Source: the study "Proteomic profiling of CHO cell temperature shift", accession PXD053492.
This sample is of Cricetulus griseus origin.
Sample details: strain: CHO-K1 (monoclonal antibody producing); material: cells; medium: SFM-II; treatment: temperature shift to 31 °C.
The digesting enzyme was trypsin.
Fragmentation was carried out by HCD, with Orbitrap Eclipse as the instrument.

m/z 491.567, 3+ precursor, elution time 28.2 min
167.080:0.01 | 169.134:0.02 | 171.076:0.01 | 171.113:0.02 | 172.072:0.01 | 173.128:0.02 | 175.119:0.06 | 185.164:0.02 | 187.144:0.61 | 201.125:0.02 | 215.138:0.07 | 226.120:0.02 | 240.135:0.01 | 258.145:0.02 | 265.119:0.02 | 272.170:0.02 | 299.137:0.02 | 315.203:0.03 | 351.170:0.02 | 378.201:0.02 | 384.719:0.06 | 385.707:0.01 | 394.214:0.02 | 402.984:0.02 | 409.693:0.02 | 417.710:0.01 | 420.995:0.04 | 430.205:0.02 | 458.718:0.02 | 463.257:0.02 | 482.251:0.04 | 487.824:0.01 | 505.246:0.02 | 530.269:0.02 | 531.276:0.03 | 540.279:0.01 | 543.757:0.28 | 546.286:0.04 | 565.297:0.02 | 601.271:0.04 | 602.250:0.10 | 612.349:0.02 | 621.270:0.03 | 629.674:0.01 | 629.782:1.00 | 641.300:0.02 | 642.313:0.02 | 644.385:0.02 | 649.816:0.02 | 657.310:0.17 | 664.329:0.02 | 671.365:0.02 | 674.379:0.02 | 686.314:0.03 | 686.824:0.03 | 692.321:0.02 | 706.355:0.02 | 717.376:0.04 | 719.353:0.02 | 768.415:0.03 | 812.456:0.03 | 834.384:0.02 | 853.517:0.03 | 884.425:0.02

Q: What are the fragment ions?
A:
* 175.119 = y1 +R
* 272.170 = y2 +P
* 657.310 = y5 +PC[Carbamidomethyl]Q
* 543.757 = y9^2+
* 629.782 = y11^2+ +GD
* 215.138 = b2 +TI
* 601.271 = b11^2+
* 621.270 = y11-NH3^2+
* 187.144 = a2
* 171.113 = internal IG
* 226.120 = internal QP
* 430.205 = internal DGTR

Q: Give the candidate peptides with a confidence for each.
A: TIGDGTRDPC[Carbamidomethyl]QPR
Match confidence: 0.99

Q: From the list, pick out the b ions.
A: b2 and b11.

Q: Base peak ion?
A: The ion observed at m/z 629.782 is y11^2+. It represents the last 11 residues (GDGTRDPCQPR), charge 2+.

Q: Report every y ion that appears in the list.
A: y1, y2, y5, y9 and y11.

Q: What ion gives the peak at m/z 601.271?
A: Assignment for m/z 601.271: b11^2+, i.e. the first 11 residues (TIGDGTRDPCQ), charge 2+.